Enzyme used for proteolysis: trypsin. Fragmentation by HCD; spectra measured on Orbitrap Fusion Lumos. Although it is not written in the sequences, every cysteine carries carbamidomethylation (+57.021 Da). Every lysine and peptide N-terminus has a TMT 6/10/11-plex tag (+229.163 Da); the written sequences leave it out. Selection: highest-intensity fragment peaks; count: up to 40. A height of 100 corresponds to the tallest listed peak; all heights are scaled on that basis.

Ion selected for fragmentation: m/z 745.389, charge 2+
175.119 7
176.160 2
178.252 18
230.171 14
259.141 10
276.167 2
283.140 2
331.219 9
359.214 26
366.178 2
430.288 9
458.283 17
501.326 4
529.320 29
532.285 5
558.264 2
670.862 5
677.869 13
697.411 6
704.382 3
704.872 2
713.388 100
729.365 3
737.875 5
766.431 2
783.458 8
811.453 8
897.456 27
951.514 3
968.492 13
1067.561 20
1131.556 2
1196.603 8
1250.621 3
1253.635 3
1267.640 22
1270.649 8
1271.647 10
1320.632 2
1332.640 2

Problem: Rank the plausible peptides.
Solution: EVAPANM[+15.9949]GQATR
Confidence: firm

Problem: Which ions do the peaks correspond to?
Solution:
* 175.119 = y1
* 230.171 = cleaved tag
* 259.141 = y2-NH3
* 276.167 = y2
* 283.140 = PAN internal
* 331.219 = a1
* 359.214 = b1
* 430.288 = a2
* 458.283 = b2
* 501.326 = a3
* 529.320 = b3
* 532.285 = y5
* 697.411 = b5
* 713.388 = parent-CH4SO++
* 729.365 = y7-CH4SO
* 783.458 = a6
* 811.453 = b6
* 897.456 = y9-CH4SO
* 951.514 = b8-CH4SO
* 968.492 = y10-CH4SO
* 1067.561 = y11-CH4SO
* 1131.556 = y11
* 1196.603 = b10-H2O

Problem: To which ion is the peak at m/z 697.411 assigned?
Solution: The identity of the m/z 697.411 peak is b5: the first 5 residues (EVAPA), charge 1+.